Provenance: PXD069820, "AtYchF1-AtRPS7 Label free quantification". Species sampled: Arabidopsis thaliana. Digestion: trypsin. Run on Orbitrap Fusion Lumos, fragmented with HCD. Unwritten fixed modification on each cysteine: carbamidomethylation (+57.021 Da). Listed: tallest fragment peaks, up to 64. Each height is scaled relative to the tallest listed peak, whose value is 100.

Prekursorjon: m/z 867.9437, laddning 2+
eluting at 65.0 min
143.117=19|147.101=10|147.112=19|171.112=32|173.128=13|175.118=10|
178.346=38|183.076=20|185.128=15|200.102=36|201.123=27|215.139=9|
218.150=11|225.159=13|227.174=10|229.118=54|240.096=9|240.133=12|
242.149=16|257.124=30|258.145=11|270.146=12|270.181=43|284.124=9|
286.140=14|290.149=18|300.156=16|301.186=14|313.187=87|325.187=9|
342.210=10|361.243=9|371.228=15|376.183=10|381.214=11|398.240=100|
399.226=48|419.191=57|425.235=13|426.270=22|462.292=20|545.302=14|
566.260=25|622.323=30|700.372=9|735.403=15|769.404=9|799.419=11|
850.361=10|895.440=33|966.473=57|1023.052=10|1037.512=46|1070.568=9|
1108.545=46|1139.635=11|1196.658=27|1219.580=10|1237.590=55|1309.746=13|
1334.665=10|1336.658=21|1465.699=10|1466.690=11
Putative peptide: GLVEVEAAACLCTTLK
How sure: 0.99
Alternative assignments: none
Mods: only the fixed ones
Chemical formula: C73H127N19O25S2
Monoisotopic mass: 1733.8692 Da
Backbone bonds with an ion: 13 of 15
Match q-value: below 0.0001
Precursor neutral mass: 1733.873 Da
Fragment ions:
147.112 y1
361.243 y3
462.292 y4
622.323 y5
735.403 y6
895.440 y7
966.473 y8
1037.512 y9
1108.545 y10
1237.590 y11
1336.658 y12
1465.699 y13
171.112 b2
270.181 b3
399.226 b4
769.404 b8
1219.580 y11-H2O
381.214 b4-H2O
143.117 a2
371.228 a4
300.156 VEA internal
1466.690 y13 M+1